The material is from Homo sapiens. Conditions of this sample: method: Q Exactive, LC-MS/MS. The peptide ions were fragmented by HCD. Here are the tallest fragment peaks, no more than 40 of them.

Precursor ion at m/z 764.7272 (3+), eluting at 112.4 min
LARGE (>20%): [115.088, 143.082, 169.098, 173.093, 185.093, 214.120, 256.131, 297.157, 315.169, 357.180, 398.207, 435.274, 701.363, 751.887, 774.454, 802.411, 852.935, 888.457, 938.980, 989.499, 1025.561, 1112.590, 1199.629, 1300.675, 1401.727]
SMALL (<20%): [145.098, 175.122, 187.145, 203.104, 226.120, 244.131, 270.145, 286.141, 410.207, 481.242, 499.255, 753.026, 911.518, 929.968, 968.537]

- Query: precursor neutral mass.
  Using (m/z − 1.00728) × 3, the mass is 2291.160 Da.

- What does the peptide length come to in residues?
  A total of 23 residues.

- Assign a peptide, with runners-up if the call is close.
  AAATTTATTTTTSSGGHPLEFLR
ID confidence: confident

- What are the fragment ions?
  115.088 a2; 143.082 b2; 145.098 internal-AT-CO; 173.093 internal-AT; 175.122 y1; 185.093 internal-TT-H2O; 203.104 internal-TT; 214.120 b3; 226.120 internal-AAT-H2O; 244.131 internal-AAT; 297.157 b4-H2O; 315.169 b4; 398.207 b5-H2O; 435.274 y3; 499.255 b6-H2O; 701.363 y13^2; 751.887 y14^2; 774.454 y6; 802.411 y15^2; 852.935 y16^2; 888.457 y17^2; 911.518 y7; 929.968 y18-H2O^2; 938.980 y18^2; 968.537 y8; 989.499 y19^2; 1025.561 y9; 1112.590 y10; 1199.629 y11; 1300.675 y12; 1401.727 y13

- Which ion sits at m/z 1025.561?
  The signal at m/z 1025.561 corresponds to y9, namely the last 9 residues (GGHPLEFLR), charge 1+.

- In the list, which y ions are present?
  y1, y3, y6, y7, y8, y9, y10, y11, y12, y13, y14, y15, y16, y17, y18 and y19.

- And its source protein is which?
  UV excision repair protein RAD23 homolog B (RAD23B, P54727), residues 258 to 280.